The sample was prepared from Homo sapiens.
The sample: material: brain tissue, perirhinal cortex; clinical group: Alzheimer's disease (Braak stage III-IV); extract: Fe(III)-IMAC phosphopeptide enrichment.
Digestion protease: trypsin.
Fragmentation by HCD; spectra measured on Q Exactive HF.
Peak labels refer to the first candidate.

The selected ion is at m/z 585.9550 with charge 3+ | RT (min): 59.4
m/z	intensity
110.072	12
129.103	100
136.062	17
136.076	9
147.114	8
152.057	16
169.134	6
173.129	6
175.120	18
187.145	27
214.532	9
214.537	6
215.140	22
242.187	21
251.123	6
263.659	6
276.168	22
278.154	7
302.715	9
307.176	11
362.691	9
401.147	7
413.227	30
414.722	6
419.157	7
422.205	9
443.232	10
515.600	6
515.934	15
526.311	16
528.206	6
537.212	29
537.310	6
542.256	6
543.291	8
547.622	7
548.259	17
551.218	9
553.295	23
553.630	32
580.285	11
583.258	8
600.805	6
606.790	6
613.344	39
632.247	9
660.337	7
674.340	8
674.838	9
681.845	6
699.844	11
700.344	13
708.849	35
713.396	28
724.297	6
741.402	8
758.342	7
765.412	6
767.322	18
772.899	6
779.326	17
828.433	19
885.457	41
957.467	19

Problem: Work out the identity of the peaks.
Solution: 885.457 y(8) | 613.344 y(5) | 708.849 y(13)-H3PO4++ | 553.630 p-H3PO4+++ 13C | 413.227 y(3) | 553.295 p-H3PO4+++ | 276.168 y(2) | 242.187 b(2) | 828.433 y(7) | 175.120 y(1) | 548.259 y(14)+++ | 526.311 y(4) | 110.072 H immonium | 307.176 y(5)++ | 580.285 p-NH3+++ | 443.232 y(8)++ | 674.838 y(12)++ 13C | 362.691 y(6)-NH3++ | 674.340 y(12)++ | 741.402 y(6) | 543.291 y(10)++ | 660.337 b(6)-H3PO4 | 600.805 y(11)++ | 414.722 y(7)++ | 263.659 y(4)++ | 772.899 y(14)-H3PO4++

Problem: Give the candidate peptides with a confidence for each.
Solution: IKS[+79.9663]FDSLGSQSLHTR
Probability correct: 99%